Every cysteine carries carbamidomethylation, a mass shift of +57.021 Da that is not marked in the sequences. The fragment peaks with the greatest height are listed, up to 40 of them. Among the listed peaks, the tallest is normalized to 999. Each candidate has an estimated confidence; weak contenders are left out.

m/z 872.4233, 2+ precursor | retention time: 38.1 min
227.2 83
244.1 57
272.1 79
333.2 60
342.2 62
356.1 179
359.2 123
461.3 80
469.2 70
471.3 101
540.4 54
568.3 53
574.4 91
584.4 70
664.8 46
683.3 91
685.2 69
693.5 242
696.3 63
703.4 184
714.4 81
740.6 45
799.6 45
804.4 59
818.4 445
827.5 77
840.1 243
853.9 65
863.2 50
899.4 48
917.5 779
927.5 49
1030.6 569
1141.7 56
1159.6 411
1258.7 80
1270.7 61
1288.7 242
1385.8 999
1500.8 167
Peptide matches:
#1 SGVDPEEIVDELQGTR	0.99
Mods: none
Monoisotopic mass: 1742.8323 Da
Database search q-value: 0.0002
Peak annotations: y3 at 333.2; y4 at 461.3; y5 at 574.4; y6 at 703.4; y7 at 818.4; y8 at 917.5; y9 at 1030.6; y10 at 1159.6; y11 at 1288.7; y12 at 1385.8; y12^2 at 693.5; y13 at 1500.8; b3 at 244.1; b4 at 359.2; b7 at 714.4; b8 at 827.5; y8-H2O at 899.4; y10-H2O at 1141.7; y11-H2O at 1270.7; b3-NH3 at 227.2; b4-NH3 at 342.2; b6-NH3 at 568.3; b7-H2O at 696.3

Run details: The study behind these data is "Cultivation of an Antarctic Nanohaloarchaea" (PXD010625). The sample: run type: fraction series; organism: Candidatus Nanohaloarchaeum antarcticus with Halorubrum lacusprofundi (enrichment co-culture); material: cells (whole cell protein extract); extract: SDS-PAGE gel slice, in-gel trypsin digest; fraction: gel slice 95-175 kDa. Digestion was done with trypsin. Source instrument: Orbitrap Fusion Lumos. Fragment m/z values are accurate only to about 0.5.